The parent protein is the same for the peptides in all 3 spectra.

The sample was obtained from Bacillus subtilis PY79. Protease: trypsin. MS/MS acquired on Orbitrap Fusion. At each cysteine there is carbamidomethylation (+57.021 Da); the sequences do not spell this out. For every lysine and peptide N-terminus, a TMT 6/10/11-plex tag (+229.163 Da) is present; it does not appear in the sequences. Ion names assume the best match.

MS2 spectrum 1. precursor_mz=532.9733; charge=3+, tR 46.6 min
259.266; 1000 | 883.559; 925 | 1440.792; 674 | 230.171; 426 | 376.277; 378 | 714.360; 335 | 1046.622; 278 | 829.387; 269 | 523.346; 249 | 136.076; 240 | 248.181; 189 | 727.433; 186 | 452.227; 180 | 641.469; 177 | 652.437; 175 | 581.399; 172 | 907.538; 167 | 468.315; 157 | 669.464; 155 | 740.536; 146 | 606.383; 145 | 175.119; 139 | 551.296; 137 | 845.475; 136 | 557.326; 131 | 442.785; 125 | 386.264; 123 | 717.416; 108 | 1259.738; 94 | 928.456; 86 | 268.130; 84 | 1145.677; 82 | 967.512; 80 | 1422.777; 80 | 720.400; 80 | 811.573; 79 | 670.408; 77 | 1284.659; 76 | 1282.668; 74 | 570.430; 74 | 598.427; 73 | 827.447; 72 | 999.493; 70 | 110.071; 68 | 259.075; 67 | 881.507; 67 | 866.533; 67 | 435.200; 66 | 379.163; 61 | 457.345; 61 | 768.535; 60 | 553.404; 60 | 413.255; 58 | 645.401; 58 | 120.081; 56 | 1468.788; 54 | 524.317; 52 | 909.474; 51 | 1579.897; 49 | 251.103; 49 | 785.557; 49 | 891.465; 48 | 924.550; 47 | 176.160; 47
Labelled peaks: {"b6+": 883.559, "intact tag": 230.171, "y5+": 714.360, "b7+": 1046.622, "y6+": 829.387, "imm Y": 136.076, "y3+": 452.227, "a4+": 641.469, "b4-NH3+": 652.437, "b3-NH3+": 581.399, "b2-NH3+": 468.315, "b4+": 669.464, "a5+": 740.536, "y1+": 175.119, "y4+": 551.296, "b9+": 1259.738, "y7+": 928.456, "a3+": 570.430, "b3+": 598.427, "y8+": 999.493, "b6-NH3+": 866.533, "y3-NH3+": 435.200, "a2+": 457.345, "b5+": 768.535}
Match: RVIAVDYVNYR - secure, 99%

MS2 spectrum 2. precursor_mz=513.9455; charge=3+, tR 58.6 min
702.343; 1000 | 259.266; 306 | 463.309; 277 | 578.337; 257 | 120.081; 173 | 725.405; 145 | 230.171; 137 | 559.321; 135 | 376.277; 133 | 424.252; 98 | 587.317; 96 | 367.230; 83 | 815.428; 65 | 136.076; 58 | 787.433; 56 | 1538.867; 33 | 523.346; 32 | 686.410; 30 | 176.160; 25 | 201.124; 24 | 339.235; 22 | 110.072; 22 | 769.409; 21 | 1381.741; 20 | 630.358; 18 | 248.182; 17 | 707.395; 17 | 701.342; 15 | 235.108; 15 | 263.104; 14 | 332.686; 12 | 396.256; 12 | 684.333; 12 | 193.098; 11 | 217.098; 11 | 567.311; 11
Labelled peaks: {"b4+": 702.343, "y2+": 463.309, "y3+": 578.337, "imm F": 120.081, "y4+": 725.405, "intact tag": 230.171, "a3+": 559.321, "y1+": 376.277, "b2+": 424.252, "b3+": 587.317, "b1+": 367.230, "b5+": 815.428, "imm Y": 136.076, "a5+": 787.433, "a1+": 339.235, "imm H": 110.072, "y4-H2O+": 707.395, "int(FD-CO)": 235.108, "int(FD)": 263.104, "a2+": 396.256, "b4-H2O+": 684.333}
Match: HGYDIFDSK - secure, 99%

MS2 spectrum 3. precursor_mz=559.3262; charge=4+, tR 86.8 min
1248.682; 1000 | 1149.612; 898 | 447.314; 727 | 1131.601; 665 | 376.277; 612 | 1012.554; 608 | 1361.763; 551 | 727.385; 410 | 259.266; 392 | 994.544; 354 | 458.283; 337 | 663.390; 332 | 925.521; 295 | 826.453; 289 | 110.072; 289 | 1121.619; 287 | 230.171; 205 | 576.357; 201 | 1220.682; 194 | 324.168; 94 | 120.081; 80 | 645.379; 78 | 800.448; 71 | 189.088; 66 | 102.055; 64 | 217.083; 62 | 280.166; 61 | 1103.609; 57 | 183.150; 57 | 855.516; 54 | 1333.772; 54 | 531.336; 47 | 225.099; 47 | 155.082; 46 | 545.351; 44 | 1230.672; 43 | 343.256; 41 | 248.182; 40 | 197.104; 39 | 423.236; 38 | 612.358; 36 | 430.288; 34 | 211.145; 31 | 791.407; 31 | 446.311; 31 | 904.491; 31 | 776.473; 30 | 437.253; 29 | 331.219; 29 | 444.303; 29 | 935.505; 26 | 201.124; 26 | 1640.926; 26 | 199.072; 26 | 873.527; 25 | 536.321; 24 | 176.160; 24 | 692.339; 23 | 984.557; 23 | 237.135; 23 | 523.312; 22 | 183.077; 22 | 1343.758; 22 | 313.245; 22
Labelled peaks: {"b10+": 1248.682, "b9+": 1149.612, "y2+": 447.314, "b9-H2O+": 1131.601, "y1+": 376.277, "b8+": 1012.554, "b11+": 1361.763, "b5+": 727.385, "b8-H2O+": 994.544, "b2+": 458.283, "y4+": 663.390, "b7+": 925.521, "b6+": 826.453, "imm H": 110.072, "a9+": 1121.619, "intact tag": 230.171, "y3+": 576.357, "a10+": 1220.682, "int(VSH)": 324.168, "y4-H2O+": 645.379, "int(SE-CO)": 189.088, "imm E": 102.055, "int(SE)": 217.083, "y3-NH3++": 280.166, "int(LP-CO)": 183.150, "y6-H2O+": 855.516, "a11+": 1333.772, "int(SH)": 225.099, "int(PG)": 155.082, "b10-H2O+": 1230.672, "b1+": 343.256, "int(SH-CO)": 197.104, "int(VVSH)": 423.236, "b4+": 612.358, "a2+": 430.288, "int(LP)": 211.145, "y5+": 776.473, "int(SHVL)": 437.253, "int(LS)": 201.124, "b14-H2O+": 1640.926, "int(SE-H2O)": 199.072, "y6+": 873.527, "a8+": 984.557, "int(HV)": 237.135, "b11-H2O+": 1343.758}
Match: IDPGDVVSHVLPLSEAK - secure, 99%

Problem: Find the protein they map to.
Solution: Uncharacterized zinc-type alcohol dehydrogenase-like protein AdhB (adhB, O06012).

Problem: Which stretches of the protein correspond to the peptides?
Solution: RVIAVDYVNYR (205-215), IDPGDVVSHVLPLSEAK (342-358), HGYDIFDSK (359-367).

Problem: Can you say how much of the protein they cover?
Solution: Coverage = 37/378 residues = 10%.